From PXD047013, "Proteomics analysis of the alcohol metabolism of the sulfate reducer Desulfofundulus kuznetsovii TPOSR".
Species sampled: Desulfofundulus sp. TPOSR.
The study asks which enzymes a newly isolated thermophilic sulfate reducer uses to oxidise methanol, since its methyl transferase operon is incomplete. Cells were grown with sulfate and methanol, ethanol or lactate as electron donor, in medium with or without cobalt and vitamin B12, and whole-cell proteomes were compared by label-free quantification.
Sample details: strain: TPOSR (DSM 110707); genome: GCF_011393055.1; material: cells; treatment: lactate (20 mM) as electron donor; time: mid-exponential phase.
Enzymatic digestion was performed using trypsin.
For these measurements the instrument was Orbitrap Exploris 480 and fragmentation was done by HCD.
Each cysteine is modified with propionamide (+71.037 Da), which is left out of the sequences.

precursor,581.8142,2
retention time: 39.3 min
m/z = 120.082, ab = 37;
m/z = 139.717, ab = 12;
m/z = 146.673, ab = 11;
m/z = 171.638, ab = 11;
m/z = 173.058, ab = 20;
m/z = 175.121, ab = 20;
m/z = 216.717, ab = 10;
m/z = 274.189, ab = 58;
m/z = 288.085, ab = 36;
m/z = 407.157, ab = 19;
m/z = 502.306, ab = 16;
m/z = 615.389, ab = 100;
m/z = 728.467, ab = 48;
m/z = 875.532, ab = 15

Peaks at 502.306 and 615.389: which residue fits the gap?
The spacing of 113.083 matches leucine or isoleucine (L/I), whose residue mass is 113.084.

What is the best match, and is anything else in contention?
* GDDFILLDVR	confident

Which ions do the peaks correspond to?
immonium F	120.082
b2	173.058
y1	175.121
y2	274.189
b3	288.085
y4	502.306
y5	615.389
y6	728.467
y7	875.532

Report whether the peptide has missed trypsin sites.
Missed cleavages: none.

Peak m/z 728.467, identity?
The peak at m/z 728.467 comes from y6, that is, the last 6 residues (ILLDVR), charge 1+.